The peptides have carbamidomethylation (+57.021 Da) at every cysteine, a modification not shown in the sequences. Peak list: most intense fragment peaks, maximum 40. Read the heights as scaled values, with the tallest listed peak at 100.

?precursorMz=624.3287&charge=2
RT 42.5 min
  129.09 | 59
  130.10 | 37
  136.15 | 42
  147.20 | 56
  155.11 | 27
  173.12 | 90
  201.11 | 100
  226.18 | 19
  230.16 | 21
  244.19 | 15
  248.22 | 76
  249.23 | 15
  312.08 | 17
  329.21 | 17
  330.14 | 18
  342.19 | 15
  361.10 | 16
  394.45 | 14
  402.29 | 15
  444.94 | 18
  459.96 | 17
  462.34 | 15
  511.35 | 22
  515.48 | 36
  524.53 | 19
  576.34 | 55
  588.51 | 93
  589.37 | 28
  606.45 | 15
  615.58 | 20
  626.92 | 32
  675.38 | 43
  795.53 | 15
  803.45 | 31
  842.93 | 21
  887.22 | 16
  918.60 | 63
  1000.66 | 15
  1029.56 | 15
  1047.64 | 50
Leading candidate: AEEDKVNTLTK
Conf.: high, 99%
Modified residues: none
Elemental formula: C52H90N14O21
Calculated mass: 1246.6405 Da
Precursor mass error: +1.9 ppm
Matched intensity: 62%
Cleavages seen: 8 of 10
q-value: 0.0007
Neutral mass: 1246.643 Da
Assigned peaks: 147.20 -> y1 +K, 248.22 -> y2 +T, 462.34 -> y4 +TL, 576.34 -> y5 +N, 675.38 -> y6 +V, 803.45 -> y7 +K, 402.29 -> y7²⁺, 918.60 -> y8 +D, 459.96 -> y8²⁺, 1047.64 -> y9 +E, 524.53 -> y9²⁺, 201.11 -> b2 +AE, 330.14 -> b3 +E, 1000.66 -> b9, 129.09 -> y1-H2O, 230.16 -> y2-H2O, 329.21 -> y6-H2O²⁺, 1029.56 -> y9-H2O, 312.08 -> b3-H2O, 173.12 -> a2, 615.58 -> precursor-H2O²⁺

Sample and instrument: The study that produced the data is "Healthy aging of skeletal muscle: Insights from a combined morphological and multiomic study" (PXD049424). The analysed material came from Homo sapiens. Sample conditions: material: skeletal muscle biopsy; clinical group: healthy (no neuromuscular disorder); extract: whole tissue protein lysate, tryptic digest. Proteins were subjected to digestion with trypsin. Spectra from Orbitrap Fusion Lumos, fragmentation method HCD. Low-resolution MS/MS; allow 0.5 m/z on fragment masses.